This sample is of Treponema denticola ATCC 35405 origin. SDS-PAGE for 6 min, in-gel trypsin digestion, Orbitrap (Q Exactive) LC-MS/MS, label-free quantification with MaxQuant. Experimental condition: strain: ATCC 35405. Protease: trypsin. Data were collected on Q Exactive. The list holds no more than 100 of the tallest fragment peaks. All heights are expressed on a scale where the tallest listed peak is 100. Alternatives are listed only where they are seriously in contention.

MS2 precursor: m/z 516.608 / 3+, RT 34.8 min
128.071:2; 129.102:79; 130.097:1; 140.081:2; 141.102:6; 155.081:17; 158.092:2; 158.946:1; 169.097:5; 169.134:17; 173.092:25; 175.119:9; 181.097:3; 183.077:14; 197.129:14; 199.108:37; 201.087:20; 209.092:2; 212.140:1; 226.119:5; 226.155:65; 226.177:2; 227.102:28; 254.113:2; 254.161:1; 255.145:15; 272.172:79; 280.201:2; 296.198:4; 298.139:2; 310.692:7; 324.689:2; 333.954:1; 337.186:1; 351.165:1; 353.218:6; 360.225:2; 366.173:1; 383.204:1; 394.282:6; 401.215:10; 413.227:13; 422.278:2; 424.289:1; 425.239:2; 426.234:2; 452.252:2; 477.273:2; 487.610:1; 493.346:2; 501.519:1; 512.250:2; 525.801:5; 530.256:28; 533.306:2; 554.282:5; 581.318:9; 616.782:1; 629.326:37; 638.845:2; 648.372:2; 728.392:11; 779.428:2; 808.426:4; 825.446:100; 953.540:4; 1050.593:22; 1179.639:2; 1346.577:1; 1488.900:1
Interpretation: EAAPEPKPVVEEPR
Assignment confidence: very high
Modified residues: none; Formula: C68H110N18O23; Explained intensity: 80%; Bonds covered: 12 of 13; Protein: LysM domain protein (TDE_0018, Q73RR7); Position in protein: 50-63; Order not fixed by the main ion series: E1-A2
Fragment assignments:
141.102	int AP-CO
158.092	y(1)-NH3
169.097	int AP
169.134	int PV-CO
173.092	a(2)
175.119	y(1)
183.077	b(2)-H2O
197.129	int PV
199.108	int PE-CO
201.087	b(2)
209.092	int PE-H2O
226.155	int PK
227.102	int PE
254.113	b(3)-H2O
254.161	y(2)-H2O
255.145	y(2)-NH3
272.172	y(2)
296.198	int PVV
298.139	int APE
351.165	b(4)-H2O
383.204	y(3)-H2O
401.215	y(3)
413.227	y(7)++
422.278	int PKPV
424.289	int KPVV
425.239	int PVVE
426.234	y(11)+++
452.252	int PEPK
477.273	y(8)++
512.250	y(4)-H2O
525.801	y(9)++
530.256	y(4)
554.282	int PVVEE
581.318	y(10)-H2O++
629.326	y(5)
638.845	y(11)++
648.372	int PEPKPV
728.392	y(6)
808.426	y(7)-NH3
825.446	y(7)
953.540	y(8)
1050.593	y(9)
1179.639	y(10)